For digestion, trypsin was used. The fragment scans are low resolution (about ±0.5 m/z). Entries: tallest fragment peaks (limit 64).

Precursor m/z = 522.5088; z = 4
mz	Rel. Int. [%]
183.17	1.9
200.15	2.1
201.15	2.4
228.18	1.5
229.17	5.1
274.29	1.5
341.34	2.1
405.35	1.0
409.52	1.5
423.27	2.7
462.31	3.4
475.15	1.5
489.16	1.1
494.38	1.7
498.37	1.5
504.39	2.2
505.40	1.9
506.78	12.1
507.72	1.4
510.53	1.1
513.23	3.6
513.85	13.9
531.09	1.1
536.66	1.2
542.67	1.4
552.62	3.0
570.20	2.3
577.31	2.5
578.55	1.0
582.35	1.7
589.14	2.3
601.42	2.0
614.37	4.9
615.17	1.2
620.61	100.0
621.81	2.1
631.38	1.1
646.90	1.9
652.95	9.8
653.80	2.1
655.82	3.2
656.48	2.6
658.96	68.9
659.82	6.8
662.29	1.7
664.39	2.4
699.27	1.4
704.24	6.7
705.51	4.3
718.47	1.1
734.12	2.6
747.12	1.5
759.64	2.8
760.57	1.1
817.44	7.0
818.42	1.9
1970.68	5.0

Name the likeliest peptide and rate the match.
LDGFHPDEVKVSVSDGMVR
Conf.: near certain
Competing matches: none

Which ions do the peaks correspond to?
[(620.61, "y17^3"), (658.96, "y18^3"), (506.78, "y14^3"), (229.17, "b2"), (462.31, "y4"), (552.62, "y15^3"), (759.64, "y14^2"), (577.31, "y5"), (201.15, "a2"), (664.39, "y6"), (589.14, "y11^2"), (504.39, "b14^3"), (601.42, "y16^3")]